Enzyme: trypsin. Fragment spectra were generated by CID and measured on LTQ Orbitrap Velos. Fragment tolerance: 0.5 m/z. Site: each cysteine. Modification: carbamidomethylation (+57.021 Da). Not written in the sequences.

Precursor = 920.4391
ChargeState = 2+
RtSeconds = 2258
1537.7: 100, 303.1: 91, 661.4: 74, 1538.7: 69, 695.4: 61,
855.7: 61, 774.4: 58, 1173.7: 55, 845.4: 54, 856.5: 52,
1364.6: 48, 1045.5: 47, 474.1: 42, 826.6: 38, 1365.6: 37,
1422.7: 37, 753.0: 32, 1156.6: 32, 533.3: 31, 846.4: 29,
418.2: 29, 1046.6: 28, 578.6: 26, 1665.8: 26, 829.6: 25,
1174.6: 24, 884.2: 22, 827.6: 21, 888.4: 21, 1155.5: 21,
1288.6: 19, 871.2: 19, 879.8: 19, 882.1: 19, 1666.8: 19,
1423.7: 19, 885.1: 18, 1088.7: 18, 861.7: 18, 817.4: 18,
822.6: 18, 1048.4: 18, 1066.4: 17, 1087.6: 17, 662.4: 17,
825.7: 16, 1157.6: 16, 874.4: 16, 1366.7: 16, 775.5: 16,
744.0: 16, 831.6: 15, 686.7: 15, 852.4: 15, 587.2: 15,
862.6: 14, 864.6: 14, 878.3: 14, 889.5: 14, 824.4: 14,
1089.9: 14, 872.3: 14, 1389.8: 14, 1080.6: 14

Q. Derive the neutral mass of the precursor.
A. 1838.864 Da; that is (m/z − 1.00728) times 2.

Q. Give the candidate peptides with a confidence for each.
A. STFDTDQEAAIKDDKR
Estimated confidence: 0.99
Close rivals: none

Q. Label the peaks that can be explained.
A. 303.1 y2, 418.2 y3, 533.3 y4, 661.4 y5, 774.4 y6, 845.4 y7, 1045.5 y9, 1173.7 y10, 587.2 y10^2, 1288.6 y11, 1389.8 y12, 695.4 y12^2, 753.0 y13^2, 826.6 y14^2, 1066.4 b10, 1422.7 b13, 1537.7 b14, 1665.8 b15, 1156.6 y10-NH3, 817.4 y14-H2O^2, 1048.4 b10-H2O, 662.4 y5 isotope, 775.5 y6 isotope, 846.4 y7 isotope, 1046.6 y9 isotope, 1157.6 y10-NH3 isotope, 1174.6 y10 isotope, 1423.7 b13 isotope, 1538.7 b14 isotope, 1666.8 b15 isotope

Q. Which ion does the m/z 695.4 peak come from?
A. mz=695.4; ion=y12^2; description=the last 12 residues (TDQEAAIKDDKR), charge 2+

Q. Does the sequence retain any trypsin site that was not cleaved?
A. The enzyme failed to cut after K12 and K15, giving a count of 2.

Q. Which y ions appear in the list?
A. y2, y3, y4, y5, y6, y7, y9, y10, y11, y12, y13 and y14.

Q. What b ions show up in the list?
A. b10, b13, b14 and b15.